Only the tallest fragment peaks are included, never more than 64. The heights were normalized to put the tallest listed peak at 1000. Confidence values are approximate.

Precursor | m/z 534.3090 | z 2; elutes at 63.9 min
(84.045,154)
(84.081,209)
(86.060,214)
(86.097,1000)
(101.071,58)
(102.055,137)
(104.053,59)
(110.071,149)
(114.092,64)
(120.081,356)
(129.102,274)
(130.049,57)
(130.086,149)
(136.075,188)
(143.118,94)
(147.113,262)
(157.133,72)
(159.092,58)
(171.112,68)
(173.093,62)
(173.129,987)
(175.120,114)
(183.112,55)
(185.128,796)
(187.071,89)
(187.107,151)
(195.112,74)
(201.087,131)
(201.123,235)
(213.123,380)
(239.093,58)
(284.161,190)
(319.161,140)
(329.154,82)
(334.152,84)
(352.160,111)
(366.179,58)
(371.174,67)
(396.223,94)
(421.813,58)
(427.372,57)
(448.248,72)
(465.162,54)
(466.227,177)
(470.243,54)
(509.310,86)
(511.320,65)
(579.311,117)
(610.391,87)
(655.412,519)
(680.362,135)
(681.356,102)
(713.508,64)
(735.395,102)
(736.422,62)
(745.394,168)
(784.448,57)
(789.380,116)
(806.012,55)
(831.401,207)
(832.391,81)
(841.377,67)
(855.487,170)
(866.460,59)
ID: (+42.01)-AVAEPGIQLK - moderate
Measured neutral mass: 1066.603 Da
Ion assignments: 86.097 (imm. L/I); 185.128 (a2); 655.412 (y6); 213.123 (b2); 129.102 (y1-H2O); 147.113 (y1); 86.060 (a1); 84.081 (imm. K-NH3); 284.161 (b3); 855.487 (y8); 84.045 (imm. E-H2O); 130.086 (y1-NH3); 102.055 (imm. E); 680.362 (b7); 396.223 (int. PGIQ); 509.310 (int. PGIQL); 195.112 (b2-H2O); 101.071 (imm. Q); 784.448 (y7)

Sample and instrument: Source organism: Homo sapiens. Wound fluid proteins separated by gel; gel regions excised, reduced, alkylated, in-gel trypsin digested; retention time peptide standards spiked; nano-LC with trap column, 90 min gradient; Q Exactive HF data-dependent acquisition, label-free. Sample conditions: material: wound fluid; clinical group: fingertip amputation wound; treatment: silicone finger cap. Proteins were subjected to digestion with trypsin. Tandem mass spectra were obtained on Q Exactive HF.